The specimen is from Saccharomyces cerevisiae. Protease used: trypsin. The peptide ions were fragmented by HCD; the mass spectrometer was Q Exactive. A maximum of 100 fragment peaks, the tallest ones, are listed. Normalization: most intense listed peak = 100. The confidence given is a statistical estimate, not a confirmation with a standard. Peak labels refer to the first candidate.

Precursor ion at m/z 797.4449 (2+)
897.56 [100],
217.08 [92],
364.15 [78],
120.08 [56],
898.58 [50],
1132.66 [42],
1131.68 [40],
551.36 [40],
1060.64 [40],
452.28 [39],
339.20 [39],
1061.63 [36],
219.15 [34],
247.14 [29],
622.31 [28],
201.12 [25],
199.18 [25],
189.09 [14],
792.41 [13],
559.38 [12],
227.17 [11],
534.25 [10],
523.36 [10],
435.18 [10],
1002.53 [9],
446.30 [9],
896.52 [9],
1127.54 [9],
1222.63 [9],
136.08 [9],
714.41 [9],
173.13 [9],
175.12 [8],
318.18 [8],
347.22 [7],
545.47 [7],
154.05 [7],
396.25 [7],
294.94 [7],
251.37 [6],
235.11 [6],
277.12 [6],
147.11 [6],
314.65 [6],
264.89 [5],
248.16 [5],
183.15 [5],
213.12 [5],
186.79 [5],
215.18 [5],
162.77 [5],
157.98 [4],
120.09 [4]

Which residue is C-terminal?
K = lysine.

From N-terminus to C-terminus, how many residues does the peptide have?
It has 14 residues.

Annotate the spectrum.
y1 +K 147.11 | y2 +T 248.16 | y3 +V 347.22 | y4 +V 446.30 | y5 +L 559.38 | y8 +PIQ 897.56 | y9 +Y 1060.64 | y10 +A 1131.68 | b2 +SE 217.08 | b3 +F 364.15 | b5 +VA 534.25 | a2 189.09 | internal VT-28 173.13 | internal VT 201.12 | internal FV-28 219.15 | internal FV 247.14 | internal FVA 318.18 | internal PIQ 339.20 | internal PIQL 452.28 | internal PIQLV 551.36 | Imm-F 120.08 | Imm-Y 136.08

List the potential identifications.
SEFVAYPIQLVVTK [99%]